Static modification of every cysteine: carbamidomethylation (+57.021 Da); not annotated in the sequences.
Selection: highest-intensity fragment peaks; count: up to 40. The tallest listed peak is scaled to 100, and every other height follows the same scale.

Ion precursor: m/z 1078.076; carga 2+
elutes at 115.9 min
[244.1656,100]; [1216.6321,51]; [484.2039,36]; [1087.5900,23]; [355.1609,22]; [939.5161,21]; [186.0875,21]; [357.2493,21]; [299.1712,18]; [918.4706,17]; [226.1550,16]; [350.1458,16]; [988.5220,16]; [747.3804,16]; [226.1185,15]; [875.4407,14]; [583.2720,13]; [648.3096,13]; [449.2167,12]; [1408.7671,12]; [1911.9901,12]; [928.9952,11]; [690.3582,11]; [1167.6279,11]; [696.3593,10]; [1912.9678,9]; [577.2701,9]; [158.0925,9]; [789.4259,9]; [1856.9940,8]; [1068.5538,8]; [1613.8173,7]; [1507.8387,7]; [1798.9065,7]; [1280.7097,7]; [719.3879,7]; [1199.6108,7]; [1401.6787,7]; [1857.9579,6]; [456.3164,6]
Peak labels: 244.1656 [y2]; 357.2493 [y3]; 456.3164 [y4]; 939.5161 [y8]; 1068.5538 [y9]; 1167.6279 [y10]; 1280.7097 [y11]; 1408.7671 [y12]; 1507.8387 [y13]; 1856.9940 [y16]; 928.9952 [y16++]; 186.0875 [b2]; 299.1712 [b3]; 648.3096 [b6]; 747.3804 [b7]; 875.4407 [b8]; 988.5220 [b9]; 1087.5900 [b10]; 1216.6321 [b11]; 1798.9065 [b16]; 1911.9901 [b17]; 226.1550 [y2-H2O]; 1199.6108 [b11-NH3]; 158.0925 [a2]; 719.3879 [a7]; 226.1185 [internal PQ]; 350.1458 [internal PDH]; 355.1609 [internal EPQ]; 449.2167 [internal PDHV]; 484.2039 [internal EPQE]; 577.2701 [internal PDHVQ]; 583.2720 [internal PQEEV]; 690.3582 [internal PDHVQI]; 696.3593 [internal PQEEVL]
Interpretation: NALPDHVQIVEPQEEVLPK
Confidence: 99%
Modified residues: none; Formula: C96H155N25O31; Calculated monoisotopic mass: 2154.1321 Da; Share of listed intensity explained: 91%; Species: Caenorhabditis elegans

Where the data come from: The study's record names Caenorhabditis elegans and Homo sapiens. Proteolysis was carried out with trypsin. Peptides were fragmented with HCD and the spectra were recorded on Q Exactive HF.